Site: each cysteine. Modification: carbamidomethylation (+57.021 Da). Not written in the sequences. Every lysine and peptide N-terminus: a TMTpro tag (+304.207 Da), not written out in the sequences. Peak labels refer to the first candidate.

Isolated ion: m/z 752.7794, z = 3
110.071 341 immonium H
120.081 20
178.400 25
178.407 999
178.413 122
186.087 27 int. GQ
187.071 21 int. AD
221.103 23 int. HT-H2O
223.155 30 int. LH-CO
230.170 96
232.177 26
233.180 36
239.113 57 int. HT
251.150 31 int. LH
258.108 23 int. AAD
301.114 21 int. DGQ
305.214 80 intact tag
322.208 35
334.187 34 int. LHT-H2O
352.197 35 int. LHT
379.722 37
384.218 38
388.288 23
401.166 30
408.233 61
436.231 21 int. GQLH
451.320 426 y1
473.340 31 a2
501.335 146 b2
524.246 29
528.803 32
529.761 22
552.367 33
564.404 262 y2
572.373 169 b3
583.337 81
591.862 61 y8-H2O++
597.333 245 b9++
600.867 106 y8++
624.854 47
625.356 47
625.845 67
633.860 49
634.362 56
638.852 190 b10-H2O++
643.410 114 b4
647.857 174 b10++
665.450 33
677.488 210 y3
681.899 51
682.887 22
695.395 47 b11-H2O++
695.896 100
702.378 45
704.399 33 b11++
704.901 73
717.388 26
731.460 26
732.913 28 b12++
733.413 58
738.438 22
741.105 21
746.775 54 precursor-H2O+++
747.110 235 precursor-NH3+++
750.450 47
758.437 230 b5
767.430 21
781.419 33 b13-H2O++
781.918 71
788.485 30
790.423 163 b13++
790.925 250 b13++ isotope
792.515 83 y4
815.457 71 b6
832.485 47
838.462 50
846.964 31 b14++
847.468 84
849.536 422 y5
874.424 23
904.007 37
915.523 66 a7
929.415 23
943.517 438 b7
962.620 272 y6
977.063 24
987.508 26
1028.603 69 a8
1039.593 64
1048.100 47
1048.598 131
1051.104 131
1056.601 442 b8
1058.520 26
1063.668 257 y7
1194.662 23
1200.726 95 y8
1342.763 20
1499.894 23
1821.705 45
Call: PVAADGQLHTLGDLLK - confident
Formula: C89[13C]14H172N22[15N]4O29; Theoretical neutral mass: 2255.3135 Da; Precursor error: +1.3 ppm; Explained intensity: 64%; Cleavages seen: 14 of 15; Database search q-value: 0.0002; Source protein: Autophagy protein 5 (ATG5, Q9H1Y0); Location: 205-220; Neutral mass: 2255.316 Da; Residues the ladder does not order: P1-V2

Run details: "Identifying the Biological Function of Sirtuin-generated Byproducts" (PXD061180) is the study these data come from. The analysed material came from Homo sapiens. Recorded for this sample: strain: HCT116; material: cell lysate; extract: soluble fraction after 48-58 °C heat gradient; multiplexed treatments: water control, O-acetyl-ADP-ribose, ADP-ribose, nicotinamide, NAD, AMP (1 mM each). The sample was digested using trypsin. How were the spectra acquired? On Orbitrap Fusion Lumos, using HCD.